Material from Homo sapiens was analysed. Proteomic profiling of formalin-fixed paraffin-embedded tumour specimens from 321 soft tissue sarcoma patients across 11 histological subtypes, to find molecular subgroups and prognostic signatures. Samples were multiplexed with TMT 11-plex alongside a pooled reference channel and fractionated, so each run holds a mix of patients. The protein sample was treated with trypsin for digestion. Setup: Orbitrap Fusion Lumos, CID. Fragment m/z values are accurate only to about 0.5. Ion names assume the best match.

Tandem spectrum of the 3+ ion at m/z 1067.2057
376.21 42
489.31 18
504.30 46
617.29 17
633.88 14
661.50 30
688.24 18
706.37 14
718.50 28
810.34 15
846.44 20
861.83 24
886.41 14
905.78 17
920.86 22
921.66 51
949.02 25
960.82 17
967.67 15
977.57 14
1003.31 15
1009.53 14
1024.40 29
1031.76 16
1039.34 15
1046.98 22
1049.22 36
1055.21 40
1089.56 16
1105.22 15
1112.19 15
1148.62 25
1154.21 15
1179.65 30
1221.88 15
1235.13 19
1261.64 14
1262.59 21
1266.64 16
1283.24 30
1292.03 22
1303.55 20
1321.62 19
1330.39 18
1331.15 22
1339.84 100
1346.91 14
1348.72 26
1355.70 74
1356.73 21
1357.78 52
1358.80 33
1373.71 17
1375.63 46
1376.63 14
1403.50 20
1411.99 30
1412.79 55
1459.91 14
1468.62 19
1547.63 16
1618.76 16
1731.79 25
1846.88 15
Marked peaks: y1 at 376.21, y2 at 504.30, y3 at 617.29, y4 at 718.50, y5 at 846.44, y6 at 977.57, y6(2+) at 489.31, y8 at 1179.65, y9 at 1266.64, y9(2+) at 633.88, y11 at 1468.62, y20(2+) at 1221.88, b6 at 886.41, b9 at 1262.59, b10 at 1375.63, b12 at 1547.63, b13 at 1618.76, b13(2+) at 810.34, b14 at 1731.79, b15 at 1846.88, b16(2+) at 967.67, b19(2+) at 1112.19, b22(2+) at 1292.03, b23(2+) at 1348.72, b24(2+) at 1412.79, b22-H2O(2+) at 1283.24, b23-H2O(2+) at 1339.84, b8 or y19-H2O(2+) at 1148.62, b10 M+1 at 1376.63
Peptide call: [+229.1629]-LLEDGEDFNLGDALDSSN[+0.9840]SMQTIQK[+229.1629] (very likely)
Modifications: a TMT 6/10/11-plex tag on the N-terminus, deamidation on N18 and a TMT 6/10/11-plex tag on K25
Molecular formula: C130[13C]8H221N31[15N]2O51S
Precursor mass error: +9.6 ppm
Share of listed intensity explained: 47%
Bonds covered: 16 of 24
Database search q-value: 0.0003
Order taken from the database: L1-G5, D7-N9, G11-D12, N18-S19